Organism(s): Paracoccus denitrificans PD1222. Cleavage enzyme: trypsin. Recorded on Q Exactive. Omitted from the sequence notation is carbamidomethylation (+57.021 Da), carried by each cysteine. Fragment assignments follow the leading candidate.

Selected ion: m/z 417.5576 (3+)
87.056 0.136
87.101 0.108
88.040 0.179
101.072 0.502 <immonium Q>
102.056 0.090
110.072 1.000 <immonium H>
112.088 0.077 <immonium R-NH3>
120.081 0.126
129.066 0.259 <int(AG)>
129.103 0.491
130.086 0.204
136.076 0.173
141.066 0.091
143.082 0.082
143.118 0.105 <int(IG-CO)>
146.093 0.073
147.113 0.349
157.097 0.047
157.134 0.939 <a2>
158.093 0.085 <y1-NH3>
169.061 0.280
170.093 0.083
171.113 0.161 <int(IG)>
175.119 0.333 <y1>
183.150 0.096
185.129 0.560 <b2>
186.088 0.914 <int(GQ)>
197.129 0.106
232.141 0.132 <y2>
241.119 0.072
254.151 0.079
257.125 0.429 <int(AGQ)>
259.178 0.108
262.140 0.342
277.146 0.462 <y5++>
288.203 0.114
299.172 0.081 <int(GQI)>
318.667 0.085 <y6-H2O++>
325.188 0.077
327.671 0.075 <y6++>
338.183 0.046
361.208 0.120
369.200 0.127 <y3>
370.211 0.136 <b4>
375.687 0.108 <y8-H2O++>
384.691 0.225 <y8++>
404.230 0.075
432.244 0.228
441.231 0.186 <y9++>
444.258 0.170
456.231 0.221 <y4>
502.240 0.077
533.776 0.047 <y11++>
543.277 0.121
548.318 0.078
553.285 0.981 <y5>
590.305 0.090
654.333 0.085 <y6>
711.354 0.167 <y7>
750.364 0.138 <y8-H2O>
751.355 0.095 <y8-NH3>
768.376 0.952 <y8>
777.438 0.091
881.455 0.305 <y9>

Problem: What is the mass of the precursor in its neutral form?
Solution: 1249.651 Da, found by subtracting 1.00728 from the m/z and multiplying the difference by 3.

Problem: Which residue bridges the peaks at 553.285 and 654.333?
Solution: Here the gap is 101.048, a match for threonine (T) with its residue mass of 101.048.

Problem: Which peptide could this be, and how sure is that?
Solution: LAGQIGGTPSHGR
ID confidence: 0.99

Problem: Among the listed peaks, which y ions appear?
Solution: y1, y2, y3, y4, y5, y6, y7, y8, y9 and y11.